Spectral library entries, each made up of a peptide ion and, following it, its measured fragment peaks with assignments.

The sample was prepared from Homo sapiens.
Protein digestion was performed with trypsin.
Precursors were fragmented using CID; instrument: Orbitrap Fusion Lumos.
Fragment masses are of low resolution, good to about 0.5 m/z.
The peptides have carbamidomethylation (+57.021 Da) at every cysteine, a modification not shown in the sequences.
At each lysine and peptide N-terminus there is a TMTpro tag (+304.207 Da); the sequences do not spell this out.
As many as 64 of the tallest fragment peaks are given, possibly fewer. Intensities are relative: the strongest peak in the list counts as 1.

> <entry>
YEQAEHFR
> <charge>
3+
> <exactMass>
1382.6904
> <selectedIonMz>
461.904
175.22,"0.02"
230.36,"0.03"
281.87,"0.05"
285.93,"0.02"
305.31,"0.02"
312.73,"0.02"
322.30,"0.03"
330.23,"0.03" <y5²⁺>
363.31,"0.06"
373.20,"0.09"
379.42,"0.03"
385.24,"0.04"
385.89,"0.12"
388.39,"0.02"
404.72,"0.02"
408.35,"0.03"
410.29,"0.04"
416.22,"0.15"
419.46,"0.03"
420.54,"0.02"
422.50,"0.11"
426.79,"0.02"
432.01,"0.02"
434.26,"0.03"
438.60,"0.03"
440.36,"0.03"
441.43,"0.03"
442.59,"0.02"
444.01,"0.07"
445.89,"0.02"
446.95,"0.12"
448.36,"0.14"
449.67,"0.06"
450.50,"0.11"
451.35,"0.07"
452.90,"1.00"
453.76,"0.05"
456.29,"0.49" <precursor-H2O³⁺>
457.31,"0.35"
459.39,"0.03"
465.21,"0.02"
468.44,"0.08"
531.85,"0.03"
548.44,"0.04"
557.37,"0.03"
561.57,"0.02"
563.63,"0.02"
568.20,"0.02"
588.33,"0.10" <y4>
597.28,"0.17" <b2>
605.34,"0.02"
613.09,"0.04"
614.30,"0.08"
615.15,"0.04"
623.62,"0.02"
633.06,"0.04"
659.30,"0.12" <y5>
660.43,"0.03" <y5+i>
725.33,"0.08" <b3>
763.40,"0.03"
766.40,"0.02"
767.39,"0.03"
776.36,"0.03"
796.38,"0.03" <b4>
Conf.: confident

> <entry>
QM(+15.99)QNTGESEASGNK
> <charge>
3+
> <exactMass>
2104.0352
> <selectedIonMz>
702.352
272.40,"0.04"
288.33,"0.07"
388.44,"0.08"
390.81,"0.04" <y5²⁺>
406.45,"0.04"
433.35,"0.08" <b1>
451.47,"0.31" <y1>
462.40,"0.07"
481.83,"0.04"
490.38,"0.07"
499.00,"0.06" <y7²⁺>
521.33,"0.05"
546.60,"0.13" <b7-H2O²⁺>
548.45,"0.04" <y2-NH3>
555.43,"0.33" <b7²⁺>
565.48,"0.38" <y2>
580.57,"0.05"
589.76,"0.05"
599.01,"0.10" <b8²⁺>
605.43,"0.12" <y3-NH3>
621.45,"0.04"
622.49,"0.51" <y3>
623.53,"0.04" <y3+i>
638.39,"0.30"
645.51,"0.12"
648.78,"0.17"
650.00,"0.05"
654.47,"0.45" <b9-H2O²⁺>
661.74,"0.04"
663.48,"0.27" <b9²⁺>
669.42,"0.12"
670.45,"0.46"
675.17,"0.13"
680.96,"0.06"
681.70,"0.05"
684.37,"0.26"
685.61,"0.10"
689.62,"0.18"
690.66,"1.00"
692.41,"0.10" <y4-NH3>
693.18,"0.04"
693.82,"0.06"
696.37,"0.20" <precursor-H2O³⁺>
708.29,"0.05"
709.45,"0.35" <y4>
710.60,"0.05" <y4+i>
724.48,"0.05"
728.38,"0.05"
733.44,"0.23" <b11-H2O²⁺>
742.47,"0.46" <b11²⁺>
762.03,"0.36" <b12-H2O²⁺>
763.34,"0.07"
770.87,"0.05" <b12²⁺>
780.53,"0.15" <y5>
818.91,"0.10" <b13-H2O²⁺>
819.69,"0.05"
822.47,"0.10" <b4>
827.77,"0.07"
828.53,"0.10"
836.88,"0.06"
923.50,"0.09" <b5>
1109.73,"0.30" <b7>
1132.53,"0.07"
1325.61,"0.06" <b9>
Conf.: confident

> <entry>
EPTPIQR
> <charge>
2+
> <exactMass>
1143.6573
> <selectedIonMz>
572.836
175.28,"0.04" <y1>
230.32,"0.03"
268.18,"0.02"
286.29,"0.05"
305.44,"0.03"
339.37,"0.05"
356.25,"0.02" <y6²⁺>
406.27,"0.07" <a1>
433.56,"0.03"
434.35,"0.78" <b1>
435.26,"0.04" <b1+i>
451.32,"0.02"
471.35,"0.02"
476.86,"0.02"
479.42,"0.03"
496.36,"0.11" <y4-NH3>
498.54,"0.03"
499.76,"0.02"
511.51,"0.02"
513.33,"0.09" <y4 or b2-H2O>
519.26,"0.02"
528.29,"0.02"
531.45,"0.02" <b2>
537.03,"0.03"
540.89,"0.17"
546.02,"0.03"
548.52,"0.05"
550.07,"0.02"
550.89,"0.23"
551.75,"0.08"
554.96,"0.10"
556.21,"0.02"
558.27,"0.03"
560.74,"0.06"
562.33,"0.04"
563.98,"0.43" <precursor-H2O²⁺>
565.59,"0.02"
566.43,"0.11"
567.40,"0.02"
588.46,"0.05"
589.55,"0.02"
596.43,"0.02" <y5-H2O>
614.37,"0.05"
632.34,"0.20" <b3>
711.45,"1.00" <y6>
712.60,"0.09" <y6+i>
756.52,"0.03"
840.34,"0.04"
842.52,"0.15" <b5>
843.52,"0.02" <b5+i>
912.38,"0.03"
913.50,"0.02"
915.52,"0.07"
970.77,"0.19"
983.46,"0.13"
984.41,"0.41"
985.49,"0.21"
986.38,"0.08"
987.47,"0.20"
988.50,"0.28"
989.57,"0.37"
990.60,"0.30"
1015.29,"0.02"
1018.43,"0.02"
Conf.: fairly confident